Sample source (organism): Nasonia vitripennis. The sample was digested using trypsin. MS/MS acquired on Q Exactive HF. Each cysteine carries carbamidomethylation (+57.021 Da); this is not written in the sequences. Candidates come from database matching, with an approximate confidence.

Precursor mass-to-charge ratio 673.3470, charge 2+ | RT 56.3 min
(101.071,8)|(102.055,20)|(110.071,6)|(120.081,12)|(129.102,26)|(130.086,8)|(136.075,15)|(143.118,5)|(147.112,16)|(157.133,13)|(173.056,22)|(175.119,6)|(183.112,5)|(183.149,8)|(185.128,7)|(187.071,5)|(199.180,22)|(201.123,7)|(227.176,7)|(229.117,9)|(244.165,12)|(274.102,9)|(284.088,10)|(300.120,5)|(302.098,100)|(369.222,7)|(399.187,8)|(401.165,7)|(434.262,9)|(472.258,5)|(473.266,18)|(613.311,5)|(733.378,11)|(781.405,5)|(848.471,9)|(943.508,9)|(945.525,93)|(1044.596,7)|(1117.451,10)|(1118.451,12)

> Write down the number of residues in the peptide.
13 residues in total.

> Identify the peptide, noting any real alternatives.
{"DGEVPSDVITSVK": 0.99}

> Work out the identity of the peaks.
302.098 → b_3
945.525 → y_9
129.102 → y_1-H2O
173.056 → b_2
102.055 → imm. E
473.266 → y_9^2+
147.112 → y_1
284.088 → b_3-H2O
274.102 → a_3
434.262 → y_4
229.117 → internal EV
848.471 → y_8
130.086 → y_1-NH3
399.187 → internal VPSD
401.165 → b_4
201.123 → internal EV-CO
1044.596 → y_10
187.071 → internal GE
300.120 → internal PSD

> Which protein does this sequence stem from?
Eukaryotic translation initiation factor 3 subunit C (A0A7M7QF20), residues 498 to 510.

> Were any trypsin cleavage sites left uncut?
There are none.

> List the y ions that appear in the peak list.
y1, y4, y8, y9 and y10.